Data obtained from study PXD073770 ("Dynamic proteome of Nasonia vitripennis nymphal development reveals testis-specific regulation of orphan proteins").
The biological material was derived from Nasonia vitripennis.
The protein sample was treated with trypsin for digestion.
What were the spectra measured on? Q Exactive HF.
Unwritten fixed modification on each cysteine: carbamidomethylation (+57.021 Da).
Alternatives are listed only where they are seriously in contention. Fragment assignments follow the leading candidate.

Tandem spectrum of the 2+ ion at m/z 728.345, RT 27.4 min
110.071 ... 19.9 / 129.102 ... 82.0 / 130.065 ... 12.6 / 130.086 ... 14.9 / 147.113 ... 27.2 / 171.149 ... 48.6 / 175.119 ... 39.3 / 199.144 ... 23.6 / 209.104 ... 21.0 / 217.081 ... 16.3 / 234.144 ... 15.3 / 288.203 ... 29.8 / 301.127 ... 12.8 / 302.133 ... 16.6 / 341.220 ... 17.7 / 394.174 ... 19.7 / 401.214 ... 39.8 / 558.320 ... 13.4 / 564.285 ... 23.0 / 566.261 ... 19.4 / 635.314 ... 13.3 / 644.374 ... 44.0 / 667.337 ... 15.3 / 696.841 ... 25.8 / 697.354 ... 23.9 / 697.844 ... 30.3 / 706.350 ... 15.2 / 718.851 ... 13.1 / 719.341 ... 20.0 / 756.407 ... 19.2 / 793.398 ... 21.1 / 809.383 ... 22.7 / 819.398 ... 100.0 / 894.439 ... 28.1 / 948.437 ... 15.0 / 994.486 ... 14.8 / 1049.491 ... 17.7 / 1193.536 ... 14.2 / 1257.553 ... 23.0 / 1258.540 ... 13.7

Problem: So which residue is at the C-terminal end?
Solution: Residue: lysine (K).

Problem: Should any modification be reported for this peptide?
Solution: Reportable modification: yes; oxidation on M5.

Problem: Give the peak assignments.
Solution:
- 147.113: y1
- 394.174: y3
- 564.285: y5
- 635.314: y6
- 706.350: y7
- 793.398: y8
- 894.439: y9
- 1257.553: y12
- 199.144: b2
- 129.102: y1-H2O
- 130.086: y1-NH3
- 171.149: a2
- 719.341: prec-H2O++

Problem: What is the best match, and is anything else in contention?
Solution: VVSEM(ox)TSAAGLSCK
Confidence: 99%

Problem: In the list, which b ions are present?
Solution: b2.

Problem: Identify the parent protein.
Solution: Membrane-associated protein Hem (100118019, A0A7M7G360), residues 953 to 966.

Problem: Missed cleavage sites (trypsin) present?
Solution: Missed cleavages: none.